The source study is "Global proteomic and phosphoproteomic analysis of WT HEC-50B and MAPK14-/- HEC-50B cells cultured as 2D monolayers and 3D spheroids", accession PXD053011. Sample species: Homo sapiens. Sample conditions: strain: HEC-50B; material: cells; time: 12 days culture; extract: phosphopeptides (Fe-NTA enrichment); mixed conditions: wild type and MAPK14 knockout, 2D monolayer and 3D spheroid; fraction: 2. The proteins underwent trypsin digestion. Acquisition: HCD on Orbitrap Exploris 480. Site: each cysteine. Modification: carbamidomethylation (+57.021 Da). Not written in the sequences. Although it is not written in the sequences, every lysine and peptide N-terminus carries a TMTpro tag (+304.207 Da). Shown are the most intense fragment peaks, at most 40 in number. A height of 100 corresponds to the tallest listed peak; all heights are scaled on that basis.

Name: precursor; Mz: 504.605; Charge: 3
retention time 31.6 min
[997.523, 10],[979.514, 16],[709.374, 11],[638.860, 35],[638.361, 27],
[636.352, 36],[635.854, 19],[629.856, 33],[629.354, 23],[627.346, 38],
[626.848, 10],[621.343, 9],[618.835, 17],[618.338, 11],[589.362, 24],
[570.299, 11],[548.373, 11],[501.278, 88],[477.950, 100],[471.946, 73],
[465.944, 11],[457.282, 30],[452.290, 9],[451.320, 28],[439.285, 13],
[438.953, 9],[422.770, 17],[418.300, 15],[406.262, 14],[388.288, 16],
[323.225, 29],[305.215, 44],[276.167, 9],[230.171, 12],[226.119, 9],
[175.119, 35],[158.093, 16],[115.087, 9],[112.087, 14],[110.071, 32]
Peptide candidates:
- INGVRS(+79.97)PQTR | 0.99
Modifications: phosphorylation on S6 | Molecular formula: C54[13C]7H108N19[15N]2O21P | Monoisotopic mass: 1510.7942 Da | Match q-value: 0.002 | Precursor neutral mass: 1510.793 Da | Peptide ends: one end was not made by the enzyme | Order taken from the database: N2-G3, V4-R5, P7-Q8
Annotation: 112.087 (immonium R-NH3); 158.093 (y1-NH3); 175.119 (y1); 276.167 (y2); 305.215 (cleaved tag); 418.300 (b1); 422.770 (b5^2); 457.282 (b6-H3PO4^2); 471.946 (precursor-H3PO4^3); 501.278 (y4); 570.299 (y5-H3PO4); 589.362 (b3)